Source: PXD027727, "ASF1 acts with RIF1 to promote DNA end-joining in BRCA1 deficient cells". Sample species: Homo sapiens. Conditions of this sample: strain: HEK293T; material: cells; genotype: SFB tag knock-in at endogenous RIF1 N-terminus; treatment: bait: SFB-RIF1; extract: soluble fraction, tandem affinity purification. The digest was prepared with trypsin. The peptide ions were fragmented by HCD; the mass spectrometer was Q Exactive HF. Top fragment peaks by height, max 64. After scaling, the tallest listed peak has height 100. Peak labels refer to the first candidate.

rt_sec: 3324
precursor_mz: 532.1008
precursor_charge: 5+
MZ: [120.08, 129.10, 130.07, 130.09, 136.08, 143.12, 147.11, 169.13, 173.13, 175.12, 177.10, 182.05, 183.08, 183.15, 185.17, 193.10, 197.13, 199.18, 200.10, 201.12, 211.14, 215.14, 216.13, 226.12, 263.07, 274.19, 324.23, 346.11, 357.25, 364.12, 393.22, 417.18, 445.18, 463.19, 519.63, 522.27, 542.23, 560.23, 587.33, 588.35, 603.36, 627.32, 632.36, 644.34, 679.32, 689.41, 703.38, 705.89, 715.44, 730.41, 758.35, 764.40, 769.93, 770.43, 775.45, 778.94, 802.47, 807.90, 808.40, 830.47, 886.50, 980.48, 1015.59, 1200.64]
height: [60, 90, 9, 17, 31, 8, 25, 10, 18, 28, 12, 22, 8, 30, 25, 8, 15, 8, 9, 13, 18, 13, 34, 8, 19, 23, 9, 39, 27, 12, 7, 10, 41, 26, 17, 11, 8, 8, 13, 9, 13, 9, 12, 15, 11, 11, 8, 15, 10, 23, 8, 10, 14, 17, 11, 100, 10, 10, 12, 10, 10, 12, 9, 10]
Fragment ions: 147.11 -> y1 +K, 357.25 -> y3 +PI, 715.44 -> y6 +KTE, 830.47 -> y7 +D, 1015.59 -> y9 +GK, 632.36 -> y11++ +FT, 730.41 -> y13++ +PV, 778.94 -> y14++ +P, 519.63 -> y14+++, 886.50 -> y16++ +SK, 263.07 -> b2 +DM[Oxidation], 364.12 -> b3 +T, 463.19 -> b4 +V, 560.23 -> b5 +P, 129.10 -> y1-H2O, 130.09 -> y1-NH3, 769.93 -> y14-H2O++, 770.43 -> y14-NH3++, 346.11 -> b3-H2O, 445.18 -> b4-H2O, 542.23 -> b5-H2O, 169.13 -> int VP-CO, 173.13 -> int TV-CO, 183.15 -> int PI-CO, 197.13 -> int VP, 201.12 -> int TV, 211.14 -> int PI, 216.13 -> int SK, 324.23 -> int PIL, 120.08 -> immonium F
Top hit: DM[Oxidation]TVPILVSKPPVFTGKDKTEPIK (0.99)
PTMs: oxidation on M2; Chemical formula: C121H202N28O36S; Cleavages seen: 13 of 23; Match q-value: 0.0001; Protein: Lipoamide acyltransferase component of branched-chain alpha-keto acid dehydrogenase complex, mitochondrial (DBT, P11182); Location: 234-257; Organism: Homo sapiens; Residues the ladder does not order: D1-M2, I6-V8, S9-K10, P12-V13, F14-T15, G16-K17, K19-E21, P22-I23